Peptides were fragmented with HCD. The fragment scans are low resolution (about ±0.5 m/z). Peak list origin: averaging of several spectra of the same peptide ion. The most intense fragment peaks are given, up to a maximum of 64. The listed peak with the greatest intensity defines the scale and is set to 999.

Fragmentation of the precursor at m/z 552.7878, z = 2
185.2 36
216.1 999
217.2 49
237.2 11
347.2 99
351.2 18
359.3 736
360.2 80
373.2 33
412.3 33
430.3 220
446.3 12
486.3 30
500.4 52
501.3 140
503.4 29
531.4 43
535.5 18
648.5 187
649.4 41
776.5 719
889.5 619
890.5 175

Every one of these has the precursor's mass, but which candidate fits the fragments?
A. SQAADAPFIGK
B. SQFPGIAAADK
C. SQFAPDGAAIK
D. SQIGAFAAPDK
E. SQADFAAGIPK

Answer: D
Matched b and y ions by option: 2 for A, 2 for B, 3 for C, 7 for D and 2 for E.

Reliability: 99%
Peak assignments: 216.1 b2 | 359.3 y3 | 776.5 y8 | 889.5 y9 | 430.3 y4 | 648.5 y6 | 890.5 y9 13C | 501.3 y5 | 500.4 y10-18(2+) | 649.4 y6 13C | 412.3 y4-18